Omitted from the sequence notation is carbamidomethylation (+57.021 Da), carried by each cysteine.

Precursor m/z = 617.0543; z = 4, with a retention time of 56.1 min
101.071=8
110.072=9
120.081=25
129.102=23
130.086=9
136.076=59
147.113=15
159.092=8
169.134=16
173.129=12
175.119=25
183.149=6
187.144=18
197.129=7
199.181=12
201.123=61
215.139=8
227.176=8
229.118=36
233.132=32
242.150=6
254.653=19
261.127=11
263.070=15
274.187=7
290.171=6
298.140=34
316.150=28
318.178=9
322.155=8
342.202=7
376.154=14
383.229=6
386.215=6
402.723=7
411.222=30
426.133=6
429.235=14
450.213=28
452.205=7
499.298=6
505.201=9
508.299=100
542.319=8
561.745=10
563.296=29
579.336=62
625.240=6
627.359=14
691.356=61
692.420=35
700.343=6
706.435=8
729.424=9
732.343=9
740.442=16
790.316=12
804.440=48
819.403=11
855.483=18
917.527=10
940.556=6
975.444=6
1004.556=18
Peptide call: MLDEM[+31.9898]KDNLLLDM[+15.9949]YLAPHVR [very weak, 15%]; else M[+31.9898]LDEMKDNLLLDM[+15.9949]YLAPHVR [very weak, 15%]; else M[+15.9949]LDEM[+31.9898]KDNLLLDMYLAPHVR [very weak, 10%]
Assigned peaks (first sequence):
* 110.072 = imm H
* 136.076 = imm Y
* 175.119 = y1
* 254.653 = y4^2
* 274.187 = y2
* 290.171 = y5^2
* 342.202 = int. LLD
* 376.154 = int. LDM[+15.9949]
* 426.133 = int. DM[+15.9949]Y
* 505.201 = b8^2
* 508.299 = y4
* 561.745 = b9^2
* 579.336 = y5
* 692.420 = y6
* 732.343 = b12^2
* 855.483 = y7

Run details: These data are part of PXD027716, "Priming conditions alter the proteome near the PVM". Sampled organism(s): Mus musculus. Methanol-fixed infected cells (2 h post-infection) stained for GBP2 and T. gondii; AutoSTOMP 2-photon photo-biotinylation of target regions; urea/SDS lysis, streptavidin bead enrichment, SDS elution, trypsin digestion; label-free LC-MS/MS on Q Exactive HF. Conditions of this sample: strain: T. gondii ME49 expressing GFP and luciferase; material: bone marrow-derived dendritic cells; treatment: Toxoplasma gondii infection; time: 2 h post-infection. Protein digestion was performed with trypsin. Acquisition details: instrument Q Exactive HF, fragmentation HCD.